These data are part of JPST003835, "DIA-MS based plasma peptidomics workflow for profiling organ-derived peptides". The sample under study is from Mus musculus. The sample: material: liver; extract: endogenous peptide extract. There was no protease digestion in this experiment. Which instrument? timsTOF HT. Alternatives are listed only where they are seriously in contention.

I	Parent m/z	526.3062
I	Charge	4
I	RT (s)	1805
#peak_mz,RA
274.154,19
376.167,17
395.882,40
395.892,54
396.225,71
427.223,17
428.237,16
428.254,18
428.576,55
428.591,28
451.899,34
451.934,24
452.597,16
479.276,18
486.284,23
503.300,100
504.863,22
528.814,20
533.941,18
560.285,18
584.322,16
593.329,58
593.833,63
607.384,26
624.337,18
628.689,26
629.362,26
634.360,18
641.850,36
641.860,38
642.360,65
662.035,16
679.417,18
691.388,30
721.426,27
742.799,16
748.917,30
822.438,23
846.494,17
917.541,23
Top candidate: DLHAHKLRVDPVNFKLLS
Certainty: fairly high
Runners-up: none close
Modifications: none; Elemental formula: C96H156N28O25; Monoisotopic mass: 2101.1796 Da; Bond coverage: 6 of 17; Neutral mass: 2101.196 Da; Order not shown by the fragments: D1-R8, V9-D10, F14-L16, L17-S18
Identified fragments:
b10³⁺ 395.892
b10³⁺ 13C 396.225
b11³⁺ 428.237
b8²⁺ 486.284
internal NFKL 503.300
b10-H2O²⁺ 584.322
b10²⁺ 593.329
b10²⁺ 13C 593.833
y5 607.384
b16³⁺ 628.689
b11²⁺ 641.850
b12²⁺ 691.388
y6 721.426
y8 917.541